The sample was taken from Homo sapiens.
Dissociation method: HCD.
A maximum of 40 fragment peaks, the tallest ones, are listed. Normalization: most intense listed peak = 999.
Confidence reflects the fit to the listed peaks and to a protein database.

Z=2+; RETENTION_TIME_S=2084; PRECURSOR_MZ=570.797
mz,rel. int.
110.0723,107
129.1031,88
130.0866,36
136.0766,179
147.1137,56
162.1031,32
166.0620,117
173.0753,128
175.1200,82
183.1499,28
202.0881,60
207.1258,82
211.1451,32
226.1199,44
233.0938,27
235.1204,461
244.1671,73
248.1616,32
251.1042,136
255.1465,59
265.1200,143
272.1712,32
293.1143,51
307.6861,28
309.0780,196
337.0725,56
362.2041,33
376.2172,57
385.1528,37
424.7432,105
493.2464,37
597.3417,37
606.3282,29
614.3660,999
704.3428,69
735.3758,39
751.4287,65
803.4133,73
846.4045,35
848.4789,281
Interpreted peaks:
y5+: 614.3660
int(PH): 235.1204
y7+: 848.4789
Imm-Y: 136.0766
a2+: 265.1200
Imm-H: 110.0723
y7++: 424.7432
int(PH-CO): 207.1258
y1+: 175.1200
y6+: 751.4287
y6++: 376.2172
b2+: 293.1143
int(PQ): 226.1199
y5-NH3+: 597.3417
y5++: 307.6861
First choice: YEPHPQLTR
Est. probability: 0.95
Modified residues: none
Chemical formula: C51H77N15O15
Calculated monoisotopic mass: 1139.5724 Da
Matched intensity: 64%
Species: Homo sapiens
Observed mass: 1139.579 Da